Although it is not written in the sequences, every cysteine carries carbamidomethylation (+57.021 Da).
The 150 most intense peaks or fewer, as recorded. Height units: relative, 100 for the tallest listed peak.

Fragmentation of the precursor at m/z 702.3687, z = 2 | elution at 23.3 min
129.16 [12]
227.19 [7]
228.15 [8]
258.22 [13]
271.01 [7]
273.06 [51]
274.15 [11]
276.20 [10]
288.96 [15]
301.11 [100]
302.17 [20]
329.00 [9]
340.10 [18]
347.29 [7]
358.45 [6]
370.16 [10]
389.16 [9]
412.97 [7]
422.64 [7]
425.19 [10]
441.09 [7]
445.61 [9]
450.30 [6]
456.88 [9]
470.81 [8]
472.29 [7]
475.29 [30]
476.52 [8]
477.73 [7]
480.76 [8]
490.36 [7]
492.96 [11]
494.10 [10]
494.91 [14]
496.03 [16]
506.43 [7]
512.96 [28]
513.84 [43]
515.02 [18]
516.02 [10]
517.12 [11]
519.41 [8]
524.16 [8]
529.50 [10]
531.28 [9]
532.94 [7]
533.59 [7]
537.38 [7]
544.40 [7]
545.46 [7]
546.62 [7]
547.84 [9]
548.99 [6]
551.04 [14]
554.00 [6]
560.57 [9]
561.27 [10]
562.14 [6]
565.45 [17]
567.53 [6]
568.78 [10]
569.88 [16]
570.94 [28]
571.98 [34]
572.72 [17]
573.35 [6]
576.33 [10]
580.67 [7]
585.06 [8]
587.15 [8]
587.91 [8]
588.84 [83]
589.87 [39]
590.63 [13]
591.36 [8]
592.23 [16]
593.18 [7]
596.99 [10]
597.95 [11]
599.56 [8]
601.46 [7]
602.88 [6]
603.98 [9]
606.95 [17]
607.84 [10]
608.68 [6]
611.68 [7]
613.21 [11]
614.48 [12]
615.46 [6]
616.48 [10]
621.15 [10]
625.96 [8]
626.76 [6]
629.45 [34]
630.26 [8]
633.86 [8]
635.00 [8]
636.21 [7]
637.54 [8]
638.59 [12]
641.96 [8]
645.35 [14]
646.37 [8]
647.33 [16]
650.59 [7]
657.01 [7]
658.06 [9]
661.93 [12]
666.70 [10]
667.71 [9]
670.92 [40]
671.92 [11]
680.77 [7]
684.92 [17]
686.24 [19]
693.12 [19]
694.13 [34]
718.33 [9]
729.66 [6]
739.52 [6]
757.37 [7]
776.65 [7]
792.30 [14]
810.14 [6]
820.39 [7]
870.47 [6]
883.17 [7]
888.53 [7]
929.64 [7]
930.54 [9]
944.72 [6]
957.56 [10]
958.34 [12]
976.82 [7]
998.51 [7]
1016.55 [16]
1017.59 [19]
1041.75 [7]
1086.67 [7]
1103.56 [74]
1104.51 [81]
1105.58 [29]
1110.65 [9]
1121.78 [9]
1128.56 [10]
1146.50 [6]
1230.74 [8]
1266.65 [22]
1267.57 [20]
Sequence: HYSGAGLKDKAEK
Confidence in the match: firm, 99%
Modifications: none
Calculated monoisotopic mass: 1402.7205 Da
Error: +1.7 ppm
Bond coverage: 9 of 12
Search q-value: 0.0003
Observed mass: 1402.723 Da
Residues the ladder does not order: G4-A5, G6-L7, K8-D9
Matched peaks: a2+ = 273.06, y2+ = 276.20, b2+ = 301.11, y3+ = 347.29, b3-H2O+ = 370.16, y4+ = 475.29, b12++ = 629.45, y12++ = 633.86, b7+ = 686.24, y6+ = 718.33, y8-H2O+ = 870.47, y8+ = 888.53, y10-H2O+ = 998.51, y10+ = 1016.55, y11+ = 1103.56, b11+ = 1128.56, y12+ = 1266.65, y12+ M+1 = 1267.57

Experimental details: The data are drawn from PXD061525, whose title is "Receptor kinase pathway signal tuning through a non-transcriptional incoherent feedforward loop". Material from Arabidopsis thaliana was analysed. The study asks how CLE45 peptide signalling through the receptor kinase BAM3 regulates its downstream effector MAKR5 in Arabidopsis vascular development. MAKR5-GFP was immunoprecipitated from wild-type or bam3-2 backgrounds after mock or CLE45 treatment in three experiments (roots, seedlings, VISUAL-assay cotyledons). Interactors and MAKR5 phosphorylation were analysed by LC-MS/MS. Sample details: treatment: CLE45 peptide; material: seedlings; dose: 20 nM; time: 2 h treatment; extract: anti-GFP immunoprecipitate, MAKR5 gel band 60-100 kDa. For digestion, trypsin was used. The instrument used was Orbitrap Fusion. Fragment m/z values are accurate only to about 0.5.